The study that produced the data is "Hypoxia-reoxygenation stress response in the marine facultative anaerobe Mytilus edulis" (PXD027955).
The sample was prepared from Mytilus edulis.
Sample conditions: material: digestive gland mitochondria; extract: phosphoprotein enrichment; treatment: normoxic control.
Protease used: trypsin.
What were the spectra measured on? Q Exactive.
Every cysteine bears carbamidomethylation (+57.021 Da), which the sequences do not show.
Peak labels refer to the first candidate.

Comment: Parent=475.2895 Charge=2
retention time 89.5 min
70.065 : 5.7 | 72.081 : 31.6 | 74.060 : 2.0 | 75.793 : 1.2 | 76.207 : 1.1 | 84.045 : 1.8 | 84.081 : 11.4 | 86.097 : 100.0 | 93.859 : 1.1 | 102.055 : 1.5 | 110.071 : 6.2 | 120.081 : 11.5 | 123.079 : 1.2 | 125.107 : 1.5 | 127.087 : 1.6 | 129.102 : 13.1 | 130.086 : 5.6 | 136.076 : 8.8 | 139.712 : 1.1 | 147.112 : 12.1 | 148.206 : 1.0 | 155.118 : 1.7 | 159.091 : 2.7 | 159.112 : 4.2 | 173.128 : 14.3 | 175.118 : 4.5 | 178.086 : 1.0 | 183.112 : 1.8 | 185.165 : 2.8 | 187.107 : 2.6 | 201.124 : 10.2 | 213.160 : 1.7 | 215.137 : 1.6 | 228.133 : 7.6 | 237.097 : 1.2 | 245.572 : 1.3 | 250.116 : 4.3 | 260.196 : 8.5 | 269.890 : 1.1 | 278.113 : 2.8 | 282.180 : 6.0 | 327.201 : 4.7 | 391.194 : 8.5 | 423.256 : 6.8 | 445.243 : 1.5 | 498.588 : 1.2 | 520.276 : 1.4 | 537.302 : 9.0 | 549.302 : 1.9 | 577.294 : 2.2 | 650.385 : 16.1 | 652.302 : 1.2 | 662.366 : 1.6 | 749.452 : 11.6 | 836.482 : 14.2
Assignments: 86.097 (imm(L/I)); 72.081 (imm(V)); 650.385 (y5); 173.128 (a2); 836.482 (y7); 129.102 (y1-H2O); 147.112 (y1); 749.452 (y6); 84.081 (imm(K-NH3)); 201.124 (b2); 537.302 (y4); 136.076 (imm(Y)); 391.194 (internal LNY); 260.196 (y2); 228.133 (internal LN); 423.256 (y3); 282.180 (b3-H2O); 130.086 (y1-NH3); 327.201 (internal VLN); 250.116 (internal NY-CO); 159.112 (internal SV-CO); 185.165 (internal VL-CO); 278.113 (internal NY); 187.107 (internal SV); 183.112 (b2-H2O); 213.160 (internal VL); 520.276 (y4-NH3)
Peptide call: LSVLNYLK - confident, 99%
Precursor mass error: +0.0 ppm
Intensity explained: 84%
Bond coverage: 7 of 7
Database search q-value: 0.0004
Organism: Mytilus edulis
Observed mass: 948.564 Da
Order not shown by the fragments: none